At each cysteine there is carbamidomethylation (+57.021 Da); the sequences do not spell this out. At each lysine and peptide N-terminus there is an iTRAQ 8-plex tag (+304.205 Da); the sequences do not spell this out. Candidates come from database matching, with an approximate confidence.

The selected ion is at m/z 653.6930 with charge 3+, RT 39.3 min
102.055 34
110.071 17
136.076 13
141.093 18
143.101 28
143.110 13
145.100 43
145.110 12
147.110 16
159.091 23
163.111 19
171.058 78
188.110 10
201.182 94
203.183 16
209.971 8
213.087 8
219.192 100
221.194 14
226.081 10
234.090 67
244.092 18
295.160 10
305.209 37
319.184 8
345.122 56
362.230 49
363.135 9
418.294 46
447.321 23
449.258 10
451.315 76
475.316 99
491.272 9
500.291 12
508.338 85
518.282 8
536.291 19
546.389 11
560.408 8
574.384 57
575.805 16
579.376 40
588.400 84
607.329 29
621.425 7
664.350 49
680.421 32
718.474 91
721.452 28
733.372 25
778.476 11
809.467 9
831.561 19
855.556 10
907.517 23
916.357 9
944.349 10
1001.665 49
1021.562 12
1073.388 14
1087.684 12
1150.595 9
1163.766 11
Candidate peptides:
- IGVFGENEETAGK - secure
Molecular formula: C72[13C]14H139N21[15N]2O28
Calculated monoisotopic mass: 1958.0570 Da
Mass error: +0.1 ppm
Explained intensity: 33%
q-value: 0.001
Measured neutral mass: 1958.057 Da
Assigned peaks: 475.316 b2+ | 508.338 y2+ | 451.315 y1+ | 574.384 b3+ | 418.294 b1+ | 579.376 y3+ | 305.209 cleaved tag | 102.055 immonium E | 680.421 y4+ | 721.452 b4+ | 447.321 a2+ | 907.517 b6+ | 1021.562 b7+ | 546.389 a3+ | 778.476 b5+ | 809.467 y5+ | 1150.595 b8+

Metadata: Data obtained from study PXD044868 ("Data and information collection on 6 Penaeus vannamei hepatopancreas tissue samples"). Origin (species): Penaeus vannamei. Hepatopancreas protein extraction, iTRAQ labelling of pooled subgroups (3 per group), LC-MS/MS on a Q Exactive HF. Conditions of this sample: material: hepatopancreas; treatment: white spot syndrome virus infection; time: 12 h post infection. Peptides were generated by digestion with trypsin. These spectra were measured on Q Exactive HF.